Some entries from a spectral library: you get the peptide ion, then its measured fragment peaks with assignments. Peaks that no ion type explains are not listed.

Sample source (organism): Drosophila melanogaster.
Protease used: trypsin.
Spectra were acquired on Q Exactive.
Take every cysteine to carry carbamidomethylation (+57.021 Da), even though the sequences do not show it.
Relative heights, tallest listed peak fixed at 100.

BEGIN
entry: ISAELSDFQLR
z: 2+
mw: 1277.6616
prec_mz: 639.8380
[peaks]
101.071, 8 "Imm-Q"
102.056, 9 "Imm-E"
120.081, 27 "Imm-F"
159.076, 12 "int SA"
173.091, 6 "int AE-CO"
173.129, 12 "a2"
175.119, 23 "y1"
183.112, 28 "b2-H2O"
201.086, 19 "int AE"
201.123, 26 "b2"
215.139, 12 "int EL-CO"
243.134, 7 "int EL"
254.150, 25 "b3-H2O"
276.134, 43 "int FQ"
288.117, 11 "int SAE"
401.205, 14 "b4"
563.329, 35 "y4"
678.351, 34 "y5"
765.386, 100 "y6"
878.475, 59 "y7"
1007.513, 23 "y8"
1078.543, 29 "y9"
1079.546, 29 "y9 isotope"
1165.569, 44 "y10"
END
Certainty: high

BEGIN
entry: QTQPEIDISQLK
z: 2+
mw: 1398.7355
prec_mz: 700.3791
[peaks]
101.070, 42 "a1"
129.102, 16 "y1-H2O"
130.086, 5 "y1-NH3"
147.113, 19 "y1"
212.103, 33 "b2-H2O"
213.085, 10 "b2-NH3"
230.114, 23 "b2"
340.158, 10 "b3-H2O"
358.169, 8 "b3"
455.216, 6 "b4"
475.284, 13 "y4"
521.787, 8 "y9(2+)"
588.370, 15 "y5"
685.389, 40 "y6-H2O"
691.366, 14 "precursor-H2O(2+)"
691.867, 35 "precursor-NH3(2+)"
703.397, 25 "y6"
925.454, 10 "b8"
1042.572, 100 "y9"
END
Certainty: fairly high

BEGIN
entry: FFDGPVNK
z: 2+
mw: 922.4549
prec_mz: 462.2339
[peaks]
120.081, 100 "Imm-F"
129.102, 8 "y1-H2O"
130.086, 2 "y1-NH3"
147.113, 3 "y1"
155.082, 1 "int GP"
244.130, 3 "y2-NH3"
261.157, 12 "y2"
263.102, 1 "int FD"
267.148, 23 "a2"
270.109, 3 "int DGP"
295.145, 1 "b2"
457.276, 4 "y4"
514.299, 16 "y5"
612.303, 2 "y6-NH3"
629.325, 25 "y6"
776.399, 7 "y7"
END
Certainty: high

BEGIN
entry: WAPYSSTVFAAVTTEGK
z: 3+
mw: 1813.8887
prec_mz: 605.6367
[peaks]
120.081, 100 "Imm-F"
136.076, 11 "Imm-Y"
147.113, 9 "y1"
173.127, 4 "int TV-CO"
187.108, 6 "y2-NH3"
191.117, 5 "int FA-CO"
201.123, 8 "int TV"
203.102, 7 "int TT"
204.135, 6 "y2"
219.113, 5 "int FA"
230.129, 7 "a2"
233.128, 8 "int PY-CO"
247.141, 4 "int VF"
258.121, 5 "b2"
261.122, 7 "int PY"
316.151, 4 "y3-NH3"
434.227, 7 "y4"
535.270, 40 "y5"
634.337, 29 "y6"
705.377, 33 "y7"
776.410, 9 "y8"
923.482, 13 "y9"
END
Certainty: high

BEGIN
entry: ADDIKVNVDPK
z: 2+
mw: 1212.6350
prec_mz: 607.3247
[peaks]
101.107, 2 "Imm-K"
129.102, 25 "y1-H2O"
130.086, 3 "y1-NH3"
147.113, 9 "y1"
187.072, 5 "b2"
214.119, 1 "int VN"
226.155, 14 "y2-H2O"
242.185, 2 "int IK"
244.166, 100 "y2"
302.098, 26 "b3"
387.187, 6 "a4"
415.182, 7 "b4"
428.215, 1 "int VNVD"
441.279, 2 "int KVNV"
572.307, 2 "y5"
642.341, 14 "b6"
671.368, 4 "y6"
799.460, 8 "y7"
970.489, 21 "b9"
END
Certainty: high